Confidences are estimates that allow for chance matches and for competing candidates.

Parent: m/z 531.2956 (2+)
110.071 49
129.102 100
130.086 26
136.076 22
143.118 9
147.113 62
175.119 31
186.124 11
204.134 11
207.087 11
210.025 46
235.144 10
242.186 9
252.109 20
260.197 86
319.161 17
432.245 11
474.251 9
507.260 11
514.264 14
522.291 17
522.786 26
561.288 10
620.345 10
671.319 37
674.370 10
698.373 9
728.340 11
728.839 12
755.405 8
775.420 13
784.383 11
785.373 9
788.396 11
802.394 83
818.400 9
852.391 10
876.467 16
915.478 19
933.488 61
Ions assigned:
- y1+ +K, 147.113
- y2+ +L, 260.197
- y4+ +GD, 432.245
- y5+ +Q[+0.9840], 561.288
- y6+ +L, 674.370
- y7+ +T, 775.420
- y8+ +T, 876.467
- y9+ +G, 933.488
- b2+ +KG, 186.124
- b8+, 802.394
- b9+ +L, 915.478
- y1-H2O+, 129.102
- y1-NH3+, 130.086
- y2-H2O+, 242.186
- b8-H2O+, 784.383
- b8-NH3+, 785.373
- parent-H2O++, 522.291
- parent-NH3++, 522.786
Sequence: KGTTLQ[+0.9840]GDLK
Probability: 0.99
Modifications: deamidation on Q6 | Calculated monoisotopic mass: 1060.5764 Da | Bond coverage: 8 of 9 | Measured neutral mass: 1060.577 Da

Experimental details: The protein sample was treated with trypsin for digestion. MS2 spectra: HCD, acquired on Orbitrap Exploris 480.